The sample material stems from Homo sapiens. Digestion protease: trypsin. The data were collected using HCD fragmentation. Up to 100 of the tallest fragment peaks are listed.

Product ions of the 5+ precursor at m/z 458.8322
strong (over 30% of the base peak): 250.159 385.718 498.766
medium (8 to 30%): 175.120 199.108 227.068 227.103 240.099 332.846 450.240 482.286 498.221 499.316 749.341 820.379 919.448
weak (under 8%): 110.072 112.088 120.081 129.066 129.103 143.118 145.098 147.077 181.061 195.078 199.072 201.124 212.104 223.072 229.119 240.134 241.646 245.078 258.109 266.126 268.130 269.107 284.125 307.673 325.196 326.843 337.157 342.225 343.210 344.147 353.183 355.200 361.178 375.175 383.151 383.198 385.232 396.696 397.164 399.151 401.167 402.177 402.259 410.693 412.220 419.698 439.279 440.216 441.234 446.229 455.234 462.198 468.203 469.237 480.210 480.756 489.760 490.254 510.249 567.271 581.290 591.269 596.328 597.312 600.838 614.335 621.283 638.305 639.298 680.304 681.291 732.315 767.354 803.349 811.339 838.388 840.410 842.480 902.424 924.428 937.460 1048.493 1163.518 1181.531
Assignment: EQLMHQAVEDLPEGVDPARR, firm
Molecular formula: C96H156N30O33S
Theoretical neutral mass: 2289.1172 Da
Intensity explained: 80%
Bond coverage: 13 of 19
Source protein: Villin-like protein (VILL, O15195)
Protein positions: 799-818
Stretches of unproven order: E1-Q2, L3-H5, E9-D10, G14-V15, A18-R19
Ion assignments: 110.072 (imm(H)), 112.088 (imm(R-NH3)), 175.120 (y(1)), 199.108 (internal-PE-CO), 201.124 (internal-VE-CO), 227.068 (internal-ED-H2O), 227.103 (internal-PE), 229.119 (internal-VE), 240.099 (b(2)-H2O), 241.646 (y(4)-NH3^2), 245.078 (internal-ED), 250.159 (y(4)^2), 258.109 (b(2)), 266.126 (internal-HQ), 269.107 (internal-MH), 284.125 (internal-PEG), 307.673 (y(5)^2), 332.846 (y(9)^3), 344.147 (internal-VED), 353.183 (b(3)-H2O), 375.175 (b(6)-H2O^2), 385.232 (y(3)-NH3), 385.718 (y(7)^2), 397.164 (internal-MHQ), 401.167 (internal-EGVD), 402.259 (y(3)), 410.693 (b(7)-H2O^2), 419.698 (b(7)^2), 441.234 (y(8)-H2O^2), 450.240 (y(8)^2), 455.234 (prec-H2O^5), 468.203 (internal-MHQA), 469.237 (b(8)^2), 482.286 (y(4)-NH3), 489.760 (y(9)-H2O^2), 490.254 (y(9)-NH3^2), 498.221 (internal-PEGVD), 498.766 (y(9)^2), 499.316 (y(4)), 510.249 (internal-QLMH), 591.269 (b(10)^2), 596.328 (y(5)-H2O), 597.312 (y(5)-NH3), 614.335 (y(5)), 621.283 (b(5)-H2O), 639.298 (b(5)), 749.341 (b(6)-H2O), 767.354 (b(6)), 820.379 (b(7)-H2O), 838.388 (b(7)), 919.448 (b(8)-H2O), 937.460 (b(8)), 1048.493 (b(9)-H2O), 1163.518 (b(10)-H2O), 1181.531 (b(10))